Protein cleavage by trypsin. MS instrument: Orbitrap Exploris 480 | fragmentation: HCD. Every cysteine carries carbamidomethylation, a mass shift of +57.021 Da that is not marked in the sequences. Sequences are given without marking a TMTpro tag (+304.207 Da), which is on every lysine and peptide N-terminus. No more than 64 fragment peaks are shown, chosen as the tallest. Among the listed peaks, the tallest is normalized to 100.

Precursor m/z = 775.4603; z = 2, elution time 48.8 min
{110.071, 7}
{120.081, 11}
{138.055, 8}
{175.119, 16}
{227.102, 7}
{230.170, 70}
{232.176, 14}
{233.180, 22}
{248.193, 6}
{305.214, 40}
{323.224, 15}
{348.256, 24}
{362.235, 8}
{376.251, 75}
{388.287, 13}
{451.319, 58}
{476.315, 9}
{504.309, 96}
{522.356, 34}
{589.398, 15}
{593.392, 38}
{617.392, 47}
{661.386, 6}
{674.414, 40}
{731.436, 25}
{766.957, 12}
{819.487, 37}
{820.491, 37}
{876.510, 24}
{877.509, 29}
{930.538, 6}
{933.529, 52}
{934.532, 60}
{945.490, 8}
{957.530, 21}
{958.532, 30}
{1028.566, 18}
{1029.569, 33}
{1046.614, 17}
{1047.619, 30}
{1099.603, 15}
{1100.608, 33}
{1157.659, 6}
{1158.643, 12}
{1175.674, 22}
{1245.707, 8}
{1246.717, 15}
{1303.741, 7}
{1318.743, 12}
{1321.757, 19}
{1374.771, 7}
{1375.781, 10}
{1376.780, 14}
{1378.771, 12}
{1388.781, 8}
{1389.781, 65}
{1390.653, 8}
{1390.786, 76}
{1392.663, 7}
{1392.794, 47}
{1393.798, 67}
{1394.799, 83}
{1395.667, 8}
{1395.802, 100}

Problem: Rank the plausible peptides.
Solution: AQLGGPEAAK, confident, 99%

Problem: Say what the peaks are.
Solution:
- whole tag, 305.214
- a1, 348.256
- b1, 376.251
- y1, 451.319
- a2, 476.315
- b2, 504.309
- y2, 522.356
- a3, 589.398
- y3, 593.392
- b3, 617.392
- b4, 674.414
- b5, 731.436
- y5, 819.487
- y5 13C, 820.491
- y6, 876.510
- y7, 933.529
- y7 13C, 934.532
- b7, 957.530
- b8, 1028.566
- y8, 1046.614
- b9, 1099.603

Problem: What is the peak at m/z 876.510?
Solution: The peak at m/z 876.510 is the ion y6, which here means the last 6 residues (GPEAAK), charge 1+.